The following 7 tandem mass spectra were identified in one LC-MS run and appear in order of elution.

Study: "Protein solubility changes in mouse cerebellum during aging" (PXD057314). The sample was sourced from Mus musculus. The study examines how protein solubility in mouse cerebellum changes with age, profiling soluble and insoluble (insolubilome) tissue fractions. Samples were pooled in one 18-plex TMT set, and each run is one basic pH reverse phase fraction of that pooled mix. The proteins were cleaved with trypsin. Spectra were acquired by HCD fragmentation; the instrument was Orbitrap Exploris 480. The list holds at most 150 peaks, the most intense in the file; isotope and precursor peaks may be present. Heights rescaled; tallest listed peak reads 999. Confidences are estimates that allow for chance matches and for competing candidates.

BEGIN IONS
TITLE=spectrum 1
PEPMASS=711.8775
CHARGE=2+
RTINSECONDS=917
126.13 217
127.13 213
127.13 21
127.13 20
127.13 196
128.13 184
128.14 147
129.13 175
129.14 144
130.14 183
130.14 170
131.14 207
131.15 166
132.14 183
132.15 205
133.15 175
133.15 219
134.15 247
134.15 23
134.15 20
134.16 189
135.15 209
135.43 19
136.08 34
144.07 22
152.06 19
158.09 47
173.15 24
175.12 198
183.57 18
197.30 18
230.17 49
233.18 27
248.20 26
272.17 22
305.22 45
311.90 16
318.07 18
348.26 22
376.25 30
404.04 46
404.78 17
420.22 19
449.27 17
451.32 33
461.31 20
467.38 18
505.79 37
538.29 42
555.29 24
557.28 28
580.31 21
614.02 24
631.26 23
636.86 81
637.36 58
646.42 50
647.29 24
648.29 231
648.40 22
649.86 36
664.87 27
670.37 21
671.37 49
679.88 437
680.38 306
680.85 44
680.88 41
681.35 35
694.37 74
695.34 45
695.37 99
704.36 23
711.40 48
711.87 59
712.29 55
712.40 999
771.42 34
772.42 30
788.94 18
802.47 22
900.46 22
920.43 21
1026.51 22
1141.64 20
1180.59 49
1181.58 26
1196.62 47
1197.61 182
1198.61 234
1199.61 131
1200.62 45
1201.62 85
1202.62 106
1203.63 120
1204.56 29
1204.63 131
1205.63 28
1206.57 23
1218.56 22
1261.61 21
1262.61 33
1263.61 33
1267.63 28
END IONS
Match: (+304.21)-AM(+15.99)ETLHASSR
P(correct): 0.90
Formula: C52[13C]7H100N16[15N]2O20S; Precursor error: +10.3 ppm; Species: Mus musculus; Neutral mass: 1421.740 Da
Identified fragments: 175.12 = y1 +R; 420.22 = y4 +ASS; 557.28 = y5 +H; 670.37 = y6 +L; 771.42 = y7 +T; 900.46 = y8 +E; 376.25 = b1 +(+304.21)-A; 158.09 = y1-NH3; 802.47 = b5-CH4SO; 348.26 = a1; 679.88 = precursor-CH4SO²⁺; 711.87 = precursor²⁺; 305.22 = whole tag; 126.13 = reporter; 127.13 = reporter; 127.13 = reporter; 127.13 = reporter; 127.13 = reporter; 128.13 = reporter; 128.14 = reporter; 129.13 = reporter; 129.14 = reporter; 130.14 = reporter; 130.14 = reporter; 131.14 = reporter; 131.15 = reporter; 132.14 = reporter; 132.15 = reporter; 133.15 = reporter; 133.15 = reporter; 134.15 = reporter; 134.15 = reporter; 134.15 = reporter; 134.16 = reporter; 135.15 = reporter; 680.38 = precursor-CH4SO²⁺ 13C; 680.88 = precursor-CH4SO²⁺ 13C2; 772.42 = y7 13C

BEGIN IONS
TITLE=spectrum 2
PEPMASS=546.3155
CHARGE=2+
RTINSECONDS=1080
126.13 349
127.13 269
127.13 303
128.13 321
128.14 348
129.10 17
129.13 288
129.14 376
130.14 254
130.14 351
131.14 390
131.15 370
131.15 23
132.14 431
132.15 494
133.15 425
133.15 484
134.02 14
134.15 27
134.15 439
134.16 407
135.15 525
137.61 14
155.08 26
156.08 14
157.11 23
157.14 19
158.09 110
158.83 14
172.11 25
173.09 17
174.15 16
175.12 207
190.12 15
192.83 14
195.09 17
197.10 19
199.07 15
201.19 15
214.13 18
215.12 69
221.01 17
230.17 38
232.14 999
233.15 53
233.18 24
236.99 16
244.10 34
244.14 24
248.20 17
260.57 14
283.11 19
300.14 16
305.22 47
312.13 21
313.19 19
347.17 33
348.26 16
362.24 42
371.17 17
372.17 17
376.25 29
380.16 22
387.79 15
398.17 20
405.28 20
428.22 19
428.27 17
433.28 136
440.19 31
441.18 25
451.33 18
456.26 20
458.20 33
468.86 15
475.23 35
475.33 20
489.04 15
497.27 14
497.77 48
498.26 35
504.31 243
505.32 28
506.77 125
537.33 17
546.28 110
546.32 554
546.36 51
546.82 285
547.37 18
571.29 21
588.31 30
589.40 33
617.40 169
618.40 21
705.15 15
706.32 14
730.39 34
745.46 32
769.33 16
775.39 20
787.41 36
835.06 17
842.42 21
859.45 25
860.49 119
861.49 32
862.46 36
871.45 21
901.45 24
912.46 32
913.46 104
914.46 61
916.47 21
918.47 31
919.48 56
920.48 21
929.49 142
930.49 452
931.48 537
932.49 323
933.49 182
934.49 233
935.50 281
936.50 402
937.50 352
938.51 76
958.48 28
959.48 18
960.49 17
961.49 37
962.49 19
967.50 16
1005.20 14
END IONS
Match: (+304.21)-GAAIQDGR
P(correct): 0.99
Formula: C39[13C]7H79N13[15N]2O15; Precursor error: +10.0 ppm; Species: Mus musculus; Neutral mass: 1090.616 Da
Identified fragments: 175.12 = y1 +R; 232.14 = y2 +G; 347.17 = y3 +D; 475.23 = y4 +Q; 588.31 = y5 +I; 730.39 = y7 +AA; 362.24 = b1 +(+304.21)-G; 433.28 = b2 +A; 504.31 = b3 +A; 617.40 = b4 +I; 745.46 = b5 +Q; 860.49 = b6 +D; 157.11 = y1-H2O; 158.09 = y1-NH3; 214.13 = y2-H2O; 215.12 = y2-NH3; 458.20 = y4-NH3; 571.29 = y5-NH3; 405.28 = a2; 589.40 = a4; 546.32 = precursor²⁺; 313.19 = int. AIQ; 428.22 = int. AIQD; 305.22 = whole tag; 126.13 = reporter; 127.13 = reporter; 127.13 = reporter; 128.13 = reporter; 128.14 = reporter; 129.13 = reporter; 129.14 = reporter; 130.14 = reporter; 130.14 = reporter; 131.14 = reporter; 131.15 = reporter; 131.15 = reporter; 132.14 = reporter; 132.15 = reporter; 133.15 = reporter; 133.15 = reporter; 134.15 = reporter; 134.15 = reporter; 134.16 = reporter; 135.15 = reporter; 233.15 = y2 13C; 505.32 = b3 13C; 546.82 = precursor²⁺ 13C; 618.40 = b4 13C; 861.49 = b6 13C

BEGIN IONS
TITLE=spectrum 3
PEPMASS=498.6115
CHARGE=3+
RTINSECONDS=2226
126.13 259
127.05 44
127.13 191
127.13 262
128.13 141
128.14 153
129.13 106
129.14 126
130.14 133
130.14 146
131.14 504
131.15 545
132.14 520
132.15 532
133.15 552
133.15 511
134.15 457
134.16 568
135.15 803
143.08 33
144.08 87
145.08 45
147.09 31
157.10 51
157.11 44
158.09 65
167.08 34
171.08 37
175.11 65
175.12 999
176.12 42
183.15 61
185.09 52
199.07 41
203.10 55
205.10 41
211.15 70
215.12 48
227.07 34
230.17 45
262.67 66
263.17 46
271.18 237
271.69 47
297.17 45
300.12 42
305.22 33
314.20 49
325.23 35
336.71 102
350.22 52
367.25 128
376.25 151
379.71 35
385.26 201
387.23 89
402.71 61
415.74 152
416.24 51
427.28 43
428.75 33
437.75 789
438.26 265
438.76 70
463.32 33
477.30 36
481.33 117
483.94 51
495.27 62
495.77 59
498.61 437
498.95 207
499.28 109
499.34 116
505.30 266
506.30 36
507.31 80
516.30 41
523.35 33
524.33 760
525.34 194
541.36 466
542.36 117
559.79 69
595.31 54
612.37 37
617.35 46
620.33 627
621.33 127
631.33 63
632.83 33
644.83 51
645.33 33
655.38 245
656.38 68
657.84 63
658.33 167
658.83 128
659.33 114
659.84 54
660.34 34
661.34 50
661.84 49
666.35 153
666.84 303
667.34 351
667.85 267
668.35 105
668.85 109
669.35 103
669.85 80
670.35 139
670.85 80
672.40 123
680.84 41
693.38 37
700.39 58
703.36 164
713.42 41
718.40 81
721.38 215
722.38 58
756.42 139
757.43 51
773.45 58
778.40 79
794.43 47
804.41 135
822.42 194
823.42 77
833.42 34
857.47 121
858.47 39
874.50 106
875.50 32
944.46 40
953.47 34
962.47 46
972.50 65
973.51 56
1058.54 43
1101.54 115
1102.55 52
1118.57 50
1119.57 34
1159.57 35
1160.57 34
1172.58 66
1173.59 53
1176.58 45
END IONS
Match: (+304.21)-AEDTTMPIRR
P(correct): 0.99
Formula: C56[13C]7H109N17[15N]2O20S; Precursor error: +9.0 ppm; Species: Mus musculus; Neutral mass: 1492.813 Da
Identified fragments: 175.12 = y1 +R; 541.36 = y4 +PIR; 271.18 = y4²⁺; 672.40 = y5 +M; 336.71 = y5²⁺; 773.45 = y6 +T; 387.23 = y6²⁺; 874.50 = y7 +T; 437.75 = y7²⁺; 495.27 = y8²⁺ +D; 1118.57 = y9 +E; 559.79 = y9²⁺; 376.25 = b1 +(+304.21)-A; 505.30 = b2 +E; 620.33 = b3 +D; 721.38 = b4 +T; 822.42 = b5 +T; 953.47 = b6 +M; 157.11 = y1-H2O; 158.09 = y1-NH3; 314.20 = y2-NH3; 427.28 = y3-NH3; 523.35 = y4-H2O; 524.33 = y4-NH3; 262.67 = y4-NH3²⁺; 655.38 = y5-NH3; 756.42 = y6-NH3; 857.47 = y7-NH3; 428.75 = y7-H2O²⁺; 972.50 = y8-NH3; 1101.54 = y9-NH3; 703.36 = b4-H2O; 804.41 = b5-H2O; 477.30 = a2; 693.38 = a4; 794.43 = a5; 498.61 = precursor³⁺; 175.11 = int. TT-CO; 183.15 = int. PI-CO; 185.09 = int. TT-H2O; 203.10 = int. TT; 211.15 = int. PI; 367.25 = int. PIR; 305.22 = whole tag; 126.13 = reporter; 127.13 = reporter; 127.13 = reporter; 128.13 = reporter; 128.14 = reporter; 129.13 = reporter; 129.14 = reporter; 130.14 = reporter; 130.14 = reporter; 131.14 = reporter; 131.15 = reporter; 132.14 = reporter; 132.15 = reporter; 133.15 = reporter; 133.15 = reporter; 134.15 = reporter; 134.16 = reporter; 135.15 = reporter; 176.12 = y1 13C; 263.17 = y4-NH3²⁺ 13C; 271.69 = y4²⁺ 13C; 438.26 = y7²⁺ 13C; 438.76 = y7²⁺ 13C2; 495.77 = y8²⁺ 13C; 498.95 = precursor³⁺ 13C; 499.28 = precursor³⁺ 13C2; 506.30 = b2 13C; 525.34 = y4-NH3 13C; 542.36 = y4 13C; 621.33 = b3 13C; 656.38 = y5-NH3 13C; 722.38 = b4 13C; 757.43 = y6-NH3 13C; 823.42 = b5 13C; 858.47 = y7-NH3 13C; 875.50 = y7 13C; 973.51 = y8-NH3 13C; 1102.55 = y9-NH3 13C; 1119.57 = y9 13C

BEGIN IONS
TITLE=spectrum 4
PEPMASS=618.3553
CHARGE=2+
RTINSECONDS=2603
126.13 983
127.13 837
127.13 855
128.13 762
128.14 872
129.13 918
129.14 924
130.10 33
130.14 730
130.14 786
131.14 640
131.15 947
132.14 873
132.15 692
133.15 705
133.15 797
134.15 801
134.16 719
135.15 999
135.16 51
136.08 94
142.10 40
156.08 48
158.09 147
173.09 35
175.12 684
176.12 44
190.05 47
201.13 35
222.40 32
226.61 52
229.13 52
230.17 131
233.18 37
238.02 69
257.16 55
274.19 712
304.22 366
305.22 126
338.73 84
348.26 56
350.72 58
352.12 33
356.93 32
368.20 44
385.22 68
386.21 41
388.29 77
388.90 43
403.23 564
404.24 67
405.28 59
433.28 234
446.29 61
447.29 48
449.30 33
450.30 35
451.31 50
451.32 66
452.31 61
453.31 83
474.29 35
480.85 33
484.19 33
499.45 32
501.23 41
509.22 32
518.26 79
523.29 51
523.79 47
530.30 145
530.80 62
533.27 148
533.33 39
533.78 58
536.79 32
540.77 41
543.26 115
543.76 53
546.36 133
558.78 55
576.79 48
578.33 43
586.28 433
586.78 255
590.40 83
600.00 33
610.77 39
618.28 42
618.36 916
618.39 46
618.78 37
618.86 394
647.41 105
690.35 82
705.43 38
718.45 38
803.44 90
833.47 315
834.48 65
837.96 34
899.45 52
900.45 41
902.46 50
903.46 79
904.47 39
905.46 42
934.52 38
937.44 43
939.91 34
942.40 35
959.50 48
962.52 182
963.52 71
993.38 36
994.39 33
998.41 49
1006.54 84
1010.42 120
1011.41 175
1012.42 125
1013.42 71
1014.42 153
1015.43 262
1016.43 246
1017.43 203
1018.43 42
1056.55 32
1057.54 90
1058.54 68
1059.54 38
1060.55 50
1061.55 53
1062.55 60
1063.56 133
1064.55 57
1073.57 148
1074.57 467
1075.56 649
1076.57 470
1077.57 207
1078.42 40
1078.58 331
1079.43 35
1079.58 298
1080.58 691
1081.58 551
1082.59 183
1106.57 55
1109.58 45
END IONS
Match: (+304.21)-QLTADEVR
P(correct): 0.99
Formula: C46[13C]7H91N13[15N]2O18; Precursor error: +9.6 ppm; Species: Mus musculus; Neutral mass: 1234.696 Da
Identified fragments: 175.12 = y1 +R; 274.19 = y2 +V; 403.23 = y3 +E; 518.26 = y4 +D; 690.35 = y6 +TA; 803.44 = y7 +L; 433.28 = b1 +(+304.21)-Q; 546.36 = b2 +L; 647.41 = b3 +T; 718.45 = b4 +A; 833.47 = b5 +D; 962.52 = b6 +E; 158.09 = y1-NH3; 257.16 = y2-NH3; 385.22 = y3-H2O; 386.21 = y3-NH3; 501.23 = y4-NH3; 405.28 = a1; 934.52 = a6; 618.36 = precursor²⁺; 305.22 = whole tag; 126.13 = reporter; 127.13 = reporter; 127.13 = reporter; 128.13 = reporter; 128.14 = reporter; 129.13 = reporter; 129.14 = reporter; 130.14 = reporter; 130.14 = reporter; 131.14 = reporter; 131.15 = reporter; 132.14 = reporter; 132.15 = reporter; 133.15 = reporter; 133.15 = reporter; 134.15 = reporter; 134.16 = reporter; 135.15 = reporter; 135.16 = reporter; 176.12 = y1 13C; 404.24 = y3 13C; 618.86 = precursor²⁺ 13C; 834.48 = b5 13C; 963.52 = b6 13C

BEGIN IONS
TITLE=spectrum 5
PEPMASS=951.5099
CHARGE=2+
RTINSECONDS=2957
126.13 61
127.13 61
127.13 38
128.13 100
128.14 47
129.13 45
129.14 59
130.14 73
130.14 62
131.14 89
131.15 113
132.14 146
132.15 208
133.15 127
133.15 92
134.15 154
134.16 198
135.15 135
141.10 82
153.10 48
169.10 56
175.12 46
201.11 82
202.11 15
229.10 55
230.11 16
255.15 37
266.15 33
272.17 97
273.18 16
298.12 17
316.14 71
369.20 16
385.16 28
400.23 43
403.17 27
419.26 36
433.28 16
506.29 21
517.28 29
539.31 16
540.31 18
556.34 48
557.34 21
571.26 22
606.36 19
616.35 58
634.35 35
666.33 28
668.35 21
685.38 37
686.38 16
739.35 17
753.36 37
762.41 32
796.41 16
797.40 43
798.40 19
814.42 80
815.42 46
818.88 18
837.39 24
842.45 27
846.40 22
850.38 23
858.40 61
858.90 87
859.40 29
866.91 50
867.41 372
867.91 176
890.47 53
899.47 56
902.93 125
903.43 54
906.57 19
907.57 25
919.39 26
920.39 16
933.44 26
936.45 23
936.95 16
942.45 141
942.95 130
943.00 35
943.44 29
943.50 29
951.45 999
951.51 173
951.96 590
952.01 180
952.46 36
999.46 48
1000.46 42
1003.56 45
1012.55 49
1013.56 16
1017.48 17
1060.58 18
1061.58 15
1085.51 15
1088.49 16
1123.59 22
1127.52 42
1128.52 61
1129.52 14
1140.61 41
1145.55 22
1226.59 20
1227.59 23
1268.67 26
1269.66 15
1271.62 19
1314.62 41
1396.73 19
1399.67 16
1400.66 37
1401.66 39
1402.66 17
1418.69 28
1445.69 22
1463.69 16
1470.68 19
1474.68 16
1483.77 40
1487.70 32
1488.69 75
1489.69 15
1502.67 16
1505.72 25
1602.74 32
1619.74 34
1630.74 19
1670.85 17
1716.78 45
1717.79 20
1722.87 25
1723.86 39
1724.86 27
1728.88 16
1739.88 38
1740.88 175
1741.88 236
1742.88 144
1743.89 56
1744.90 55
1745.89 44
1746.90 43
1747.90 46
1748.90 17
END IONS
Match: (+304.21)-NSQQQLGPEVSASPR
P(correct): 0.99
Formula: C73[13C]7H133N23[15N]2O28; Precursor error: +6.6 ppm; Species: Mus musculus; Neutral mass: 1901.005 Da
Identified fragments: 175.12 = y1 +R; 272.17 = y2 +P; 517.28 = y5 +SAS; 616.35 = y6 +V; 842.45 = y8 +PE; 899.47 = y9 +G; 1012.55 = y10 +L; 1140.61 = y11 +Q; 1268.67 = y12 +Q; 1396.73 = y13 +Q; 1483.77 = y14 +S; 419.26 = b1 +(+304.21)-N; 506.29 = b2 +S; 634.35 = b3 +Q; 762.41 = b4 +Q; 890.47 = b5 +Q; 1003.56 = b6 +L; 1060.58 = b7 +G; 255.15 = y2-NH3; 1123.59 = y11-NH3; 606.36 = a3; 943.00 = precursor-NH3²⁺; 951.51 = precursor²⁺; 126.13 = reporter; 127.13 = reporter; 127.13 = reporter; 128.13 = reporter; 128.14 = reporter; 129.13 = reporter; 129.14 = reporter; 130.14 = reporter; 130.14 = reporter; 131.14 = reporter; 131.15 = reporter; 132.14 = reporter; 132.15 = reporter; 133.15 = reporter; 133.15 = reporter; 134.15 = reporter; 134.16 = reporter; 135.15 = reporter; 273.18 = y2 13C; 943.50 = precursor-NH3²⁺ 13C; 952.01 = precursor²⁺ 13C; 1013.56 = y10 13C; 1061.58 = b7 13C; 1269.66 = y12 13C

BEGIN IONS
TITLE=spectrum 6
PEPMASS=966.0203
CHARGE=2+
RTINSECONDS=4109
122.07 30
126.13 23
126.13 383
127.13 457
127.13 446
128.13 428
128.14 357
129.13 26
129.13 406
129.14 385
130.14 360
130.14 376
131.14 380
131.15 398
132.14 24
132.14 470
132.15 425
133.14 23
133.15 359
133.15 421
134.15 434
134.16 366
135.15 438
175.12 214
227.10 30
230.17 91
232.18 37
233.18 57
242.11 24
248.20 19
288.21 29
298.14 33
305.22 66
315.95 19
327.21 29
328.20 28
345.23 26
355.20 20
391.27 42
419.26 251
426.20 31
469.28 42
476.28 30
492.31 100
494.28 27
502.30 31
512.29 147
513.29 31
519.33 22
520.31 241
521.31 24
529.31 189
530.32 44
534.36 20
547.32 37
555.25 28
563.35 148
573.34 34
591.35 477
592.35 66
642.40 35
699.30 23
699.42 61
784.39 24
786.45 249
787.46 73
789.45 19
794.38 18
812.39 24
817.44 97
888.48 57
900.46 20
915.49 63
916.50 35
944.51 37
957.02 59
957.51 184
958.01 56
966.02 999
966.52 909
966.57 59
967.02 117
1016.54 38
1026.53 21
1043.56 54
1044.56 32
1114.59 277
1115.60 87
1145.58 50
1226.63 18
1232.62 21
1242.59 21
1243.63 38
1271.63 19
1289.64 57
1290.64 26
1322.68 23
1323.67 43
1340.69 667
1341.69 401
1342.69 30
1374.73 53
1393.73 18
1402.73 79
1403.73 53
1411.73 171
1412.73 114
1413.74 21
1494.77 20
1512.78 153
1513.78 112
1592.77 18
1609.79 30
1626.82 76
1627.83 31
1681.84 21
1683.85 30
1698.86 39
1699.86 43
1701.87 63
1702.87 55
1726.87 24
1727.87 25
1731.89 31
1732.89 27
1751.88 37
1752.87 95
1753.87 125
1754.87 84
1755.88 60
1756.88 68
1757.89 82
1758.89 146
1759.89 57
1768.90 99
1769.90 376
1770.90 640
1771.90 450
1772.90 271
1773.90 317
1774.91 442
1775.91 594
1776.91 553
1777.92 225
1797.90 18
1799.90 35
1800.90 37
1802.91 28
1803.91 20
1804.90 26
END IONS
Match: (+304.21)-NTAPEAQESGLPSGLR
P(correct): 0.99
Formula: C75[13C]7H136N22[15N]2O29; Precursor error: +9.3 ppm; Species: Mus musculus; Neutral mass: 1930.026 Da
Identified fragments: 175.12 = y1 +R; 288.21 = y2 +L; 345.23 = y3 +G; 529.31 = y5 +PS; 642.40 = y6 +L; 699.42 = y7 +G; 786.45 = y8 +S; 915.49 = y9 +E; 1043.56 = y10 +Q; 1114.59 = y11 +A; 1243.63 = y12 +E; 1340.69 = y13 +P; 1411.73 = y14 +A; 1512.78 = y15 +T; 419.26 = b1 +(+304.21)-N; 520.31 = b2 +T; 591.35 = b3 +A; 817.44 = b5 +PE; 888.48 = b6 +A; 1016.54 = b7 +Q; 1145.58 = b8 +E; 1232.62 = b9 +S; 1289.64 = b10 +G; 1402.73 = b11 +L; 328.20 = y3-NH3; 512.29 = y5-NH3; 1026.53 = y10-NH3; 1322.68 = y13-H2O; 1323.67 = y13-NH3; 1393.73 = y14-H2O; 1494.77 = y15-H2O; 502.30 = b2-H2O; 573.34 = b3-H2O; 1271.63 = b10-H2O; 1626.82 = b14-NH3; 391.27 = a1; 492.31 = a2; 563.35 = a3; 789.45 = a5; 1374.73 = a11; 957.02 = precursor-H2O²⁺; 957.51 = precursor-NH3²⁺; 966.02 = precursor²⁺; 227.10 = int. PE; 242.11 = int. PSG; 298.14 = int. APE; 355.20 = int. SGLP; 426.20 = int. PEAQ; 555.25 = int. PEAQE; 305.22 = whole tag; 126.13 = reporter; 126.13 = reporter; 127.13 = reporter; 127.13 = reporter; 128.13 = reporter; 128.14 = reporter; 129.13 = reporter; 129.13 = reporter; 129.14 = reporter; 130.14 = reporter; 130.14 = reporter; 131.14 = reporter; 131.15 = reporter; 132.14 = reporter; 132.14 = reporter; 132.15 = reporter; 133.14 = reporter; 133.15 = reporter; 133.15 = reporter; 134.15 = reporter; 134.16 = reporter; 135.15 = reporter; 513.29 = y5-NH3 13C; 521.31 = b2 13C; 530.32 = y5 13C; 592.35 = b3 13C; 787.46 = y8 13C; 916.50 = y9 13C; 958.01 = precursor-NH3²⁺ 13C; 966.52 = precursor²⁺ 13C; 967.02 = precursor²⁺ 13C2; 1044.56 = y10 13C; 1115.60 = y11 13C; 1290.64 = b10 13C; 1341.69 = y13 13C; 1342.69 = y13 13C2; 1403.73 = b11 13C; 1412.73 = y14 13C; 1413.74 = y14 13C2; 1513.78 = y15 13C; 1627.83 = b14-NH3 13C

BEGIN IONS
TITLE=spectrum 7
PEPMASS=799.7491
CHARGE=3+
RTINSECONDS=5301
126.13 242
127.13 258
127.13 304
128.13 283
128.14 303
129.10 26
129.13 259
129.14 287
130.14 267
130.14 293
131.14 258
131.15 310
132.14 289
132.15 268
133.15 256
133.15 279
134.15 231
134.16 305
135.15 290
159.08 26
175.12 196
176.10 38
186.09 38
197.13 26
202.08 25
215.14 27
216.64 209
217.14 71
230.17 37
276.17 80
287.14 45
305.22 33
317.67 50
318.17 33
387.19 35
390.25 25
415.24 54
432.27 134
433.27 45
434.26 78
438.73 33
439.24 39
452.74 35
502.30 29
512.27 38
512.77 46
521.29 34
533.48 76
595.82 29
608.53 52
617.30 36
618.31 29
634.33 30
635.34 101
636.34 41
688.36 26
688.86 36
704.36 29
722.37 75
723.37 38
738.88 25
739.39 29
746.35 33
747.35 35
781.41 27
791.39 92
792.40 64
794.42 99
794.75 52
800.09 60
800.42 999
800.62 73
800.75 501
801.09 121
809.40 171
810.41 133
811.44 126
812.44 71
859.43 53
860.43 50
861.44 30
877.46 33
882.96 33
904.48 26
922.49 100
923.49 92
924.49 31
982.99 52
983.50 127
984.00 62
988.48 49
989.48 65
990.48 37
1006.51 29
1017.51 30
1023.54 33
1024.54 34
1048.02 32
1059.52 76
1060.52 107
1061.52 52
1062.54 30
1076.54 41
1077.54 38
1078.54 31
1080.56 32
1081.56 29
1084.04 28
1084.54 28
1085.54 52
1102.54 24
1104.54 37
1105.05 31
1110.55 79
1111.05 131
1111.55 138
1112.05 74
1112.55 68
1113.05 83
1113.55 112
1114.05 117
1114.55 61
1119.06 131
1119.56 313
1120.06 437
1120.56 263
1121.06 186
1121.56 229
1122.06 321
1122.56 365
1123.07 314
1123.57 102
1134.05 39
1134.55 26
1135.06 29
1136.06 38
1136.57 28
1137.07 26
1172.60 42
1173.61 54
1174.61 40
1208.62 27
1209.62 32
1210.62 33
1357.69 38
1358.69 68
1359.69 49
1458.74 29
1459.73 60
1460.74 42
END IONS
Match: (+304.21)-ESNSSLTGQLAELESDRTR
P(correct): 0.99
Formula: C91[13C]7H166N28[15N]2O39; Precursor error: +6.3 ppm; Species: Mus musculus; Neutral mass: 2396.225 Da
Identified fragments: 175.12 = y1 +R; 276.17 = y2 +T; 432.27 = y3 +R; 216.64 = y3²⁺; 634.33 = y5 +SD; 317.67 = y5²⁺; 438.73 = y7²⁺ +LE; 1076.54 = y9 +AE; 434.26 = b1 +(+304.21)-E; 521.29 = b2 +S; 635.34 = b3 +N; 722.37 = b4 +S; 809.40 = b5 +S; 922.49 = b6 +L; 1023.54 = b7 +T; 1080.56 = b8 +G; 1208.62 = b9 +Q; 415.24 = y3-NH3; 617.30 = y5-NH3; 746.35 = y6-NH3; 859.43 = y7-NH3; 988.48 = y8-NH3; 1059.52 = y9-NH3; 1172.60 = y10-NH3; 1357.69 = y12-NH3; 1458.74 = y13-NH3; 704.36 = b4-H2O; 791.39 = b5-H2O; 904.48 = b6-H2O; 1006.51 = b7-NH3; 1062.54 = b8-H2O; 781.41 = a5; 159.08 = int. TG; 186.09 = int. GQ; 197.13 = int. LT-H2O; 202.08 = int. SN; 215.14 = int. LT; 287.14 = int. TGQ; 305.22 = whole tag; 126.13 = reporter; 127.13 = reporter; 127.13 = reporter; 128.13 = reporter; 128.14 = reporter; 129.13 = reporter; 129.14 = reporter; 130.14 = reporter; 130.14 = reporter; 131.14 = reporter; 131.15 = reporter; 132.14 = reporter; 132.15 = reporter; 133.15 = reporter; 133.15 = reporter; 134.15 = reporter; 134.16 = reporter; 135.15 = reporter; 217.14 = y3²⁺ 13C; 318.17 = y5²⁺ 13C; 433.27 = y3 13C; 618.31 = y5-NH3 13C; 636.34 = b3 13C; 723.37 = b4 13C; 792.40 = b5-H2O 13C; 810.41 = b5 13C; 860.43 = y7-NH3 13C; 861.44 = y7-NH3 13C2; 923.49 = b6 13C; 924.49 = b6 13C2; 1024.54 = b7 13C; 1077.54 = y9 13C; 1078.54 = y9 13C2; 1081.56 = b8 13C; 1173.61 = y10-NH3 13C; 1174.61 = y10-NH3 13C2; 1209.62 = b9 13C; 1210.62 = b9 13C2